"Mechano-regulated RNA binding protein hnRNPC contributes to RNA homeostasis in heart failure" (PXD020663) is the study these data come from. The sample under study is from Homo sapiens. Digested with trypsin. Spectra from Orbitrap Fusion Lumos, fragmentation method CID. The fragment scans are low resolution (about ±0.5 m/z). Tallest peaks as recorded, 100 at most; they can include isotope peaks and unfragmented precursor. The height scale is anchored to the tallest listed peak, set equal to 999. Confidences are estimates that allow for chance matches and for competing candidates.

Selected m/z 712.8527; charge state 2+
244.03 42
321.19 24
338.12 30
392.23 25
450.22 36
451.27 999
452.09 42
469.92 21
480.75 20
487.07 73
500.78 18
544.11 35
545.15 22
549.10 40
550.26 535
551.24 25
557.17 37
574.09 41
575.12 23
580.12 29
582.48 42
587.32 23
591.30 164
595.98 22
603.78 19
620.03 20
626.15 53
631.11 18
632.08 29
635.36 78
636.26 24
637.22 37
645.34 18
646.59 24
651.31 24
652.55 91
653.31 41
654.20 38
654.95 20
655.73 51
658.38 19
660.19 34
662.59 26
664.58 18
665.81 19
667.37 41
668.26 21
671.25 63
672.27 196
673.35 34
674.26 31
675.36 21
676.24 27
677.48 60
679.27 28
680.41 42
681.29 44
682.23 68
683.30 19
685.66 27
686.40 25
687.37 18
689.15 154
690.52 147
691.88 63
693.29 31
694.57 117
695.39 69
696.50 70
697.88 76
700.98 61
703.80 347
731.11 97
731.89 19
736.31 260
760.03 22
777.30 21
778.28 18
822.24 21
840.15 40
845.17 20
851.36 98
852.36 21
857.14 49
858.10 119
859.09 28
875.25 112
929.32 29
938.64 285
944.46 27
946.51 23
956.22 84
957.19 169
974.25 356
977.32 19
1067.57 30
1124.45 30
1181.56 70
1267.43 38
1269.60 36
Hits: {"NEGGESDWVK(+304.21)": 0.99}
Chemical formula: C55[13C]7H94N14[15N]2O22; Monoisotopic mass: 1423.6904 Da; Share of listed intensity explained: 55%; Bond coverage: 8 of 9; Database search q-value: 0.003; Protein match: Titin (TTN, Q8WZ42); Protein positions: 19106-19115; Organism: Homo sapiens; Measured neutral mass: 1423.691 Da; Stretches of unproven order: N1-E2
Annotation:
451.27: y1
550.26: y2
736.31: y3
851.36: y4
1067.57: y6
1124.45: y7
1181.56: y8
591.30: y8++
244.03: b2
487.07: b5
574.09: b6
689.15: b7
875.25: b8
974.25: b9
557.17: b6-NH3
857.14: b8-H2O
858.10: b8-NH3
956.22: b9-H2O
957.19: b9-NH3
703.80: precursor-H2O++
452.09: y1 M+1
551.24: y2 M+1
852.36: y4 M+1
859.09: b8-NH3 M+1